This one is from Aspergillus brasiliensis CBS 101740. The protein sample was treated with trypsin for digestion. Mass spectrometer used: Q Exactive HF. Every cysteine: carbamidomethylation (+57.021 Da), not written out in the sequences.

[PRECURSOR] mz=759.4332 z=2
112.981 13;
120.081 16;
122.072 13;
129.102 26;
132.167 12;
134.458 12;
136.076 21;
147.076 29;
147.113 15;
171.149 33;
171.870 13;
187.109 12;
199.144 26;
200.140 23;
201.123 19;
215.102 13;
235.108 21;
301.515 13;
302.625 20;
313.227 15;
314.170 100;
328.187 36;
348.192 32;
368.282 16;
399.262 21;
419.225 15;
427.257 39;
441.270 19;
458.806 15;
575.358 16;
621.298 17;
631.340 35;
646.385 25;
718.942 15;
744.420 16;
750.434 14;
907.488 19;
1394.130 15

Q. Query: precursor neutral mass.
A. 1516.852 Da, found by subtracting 1.00728 from the m/z and multiplying the difference by 2.

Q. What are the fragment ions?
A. y1+ at 147.076, y6+ at 631.340, y7+ at 744.420, y8+ at 907.488, b2+ at 199.144, b3+ at 314.170, b4+ at 427.257, a2+ at 171.149, a4+ at 399.262, parent-H2O++ at 750.434, int(VDL) at 328.187, int(IAY) at 348.192, int(AYIA) at 419.225, int(VDLI) at 441.270, immonium Y at 136.076

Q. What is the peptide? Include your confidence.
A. VVDLIAYIAKVDAQ (confidence 99%)

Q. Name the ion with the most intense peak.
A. Identity of m/z 314.170: b3+ - the first 3 residues (VVD), charge 1+.

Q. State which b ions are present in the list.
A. b2, b3 and b4.